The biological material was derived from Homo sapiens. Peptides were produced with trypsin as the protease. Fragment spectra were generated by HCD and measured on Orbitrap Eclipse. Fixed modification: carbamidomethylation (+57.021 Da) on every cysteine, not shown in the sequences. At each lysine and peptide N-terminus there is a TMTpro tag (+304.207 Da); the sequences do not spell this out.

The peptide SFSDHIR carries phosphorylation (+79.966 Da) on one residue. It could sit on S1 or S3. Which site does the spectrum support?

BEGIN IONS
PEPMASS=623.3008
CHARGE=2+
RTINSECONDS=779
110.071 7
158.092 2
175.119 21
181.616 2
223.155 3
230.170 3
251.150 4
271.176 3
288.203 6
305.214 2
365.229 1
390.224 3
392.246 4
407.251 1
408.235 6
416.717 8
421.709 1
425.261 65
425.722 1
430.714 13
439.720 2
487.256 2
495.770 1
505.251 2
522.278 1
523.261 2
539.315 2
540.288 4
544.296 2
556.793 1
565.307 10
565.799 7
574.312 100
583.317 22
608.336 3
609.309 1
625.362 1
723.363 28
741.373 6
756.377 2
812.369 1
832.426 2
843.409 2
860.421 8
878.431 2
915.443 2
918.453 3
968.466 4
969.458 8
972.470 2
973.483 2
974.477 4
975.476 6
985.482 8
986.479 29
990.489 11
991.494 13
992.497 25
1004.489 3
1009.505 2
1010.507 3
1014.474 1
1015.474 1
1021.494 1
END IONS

Site: S3. Peptide: SFS[Phospho]DHIR. Fits S3, not S1: b1 at 392.246 and b2 at 539.315.

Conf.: 99%
Annotation: 574.31 (precursor-H3PO4^2), 425.26 (y3), 723.36 (b4-H3PO4), 175.12 (y1), 430.71 (b5-H3PO4^2), 860.42 (b5-H3PO4), 110.07 (immonium H), 288.20 (y2), 408.24 (y3-NH3), 540.29 (y4), 251.15 (internal HI), 392.25 (b1), 608.34 (b3-H3PO4), 223.16 (internal HI-CO), 271.18 (y2-NH3), 756.38 (y6-H3PO4), 523.26 (y4-NH3), 487.26 (b6-H3PO4^2), 539.32 (b2), 158.09 (y1-NH3), 305.21 (tag ion), 609.31 (y5-H3PO4), 407.25 (y3-H2O), 522.28 (y4-H2O)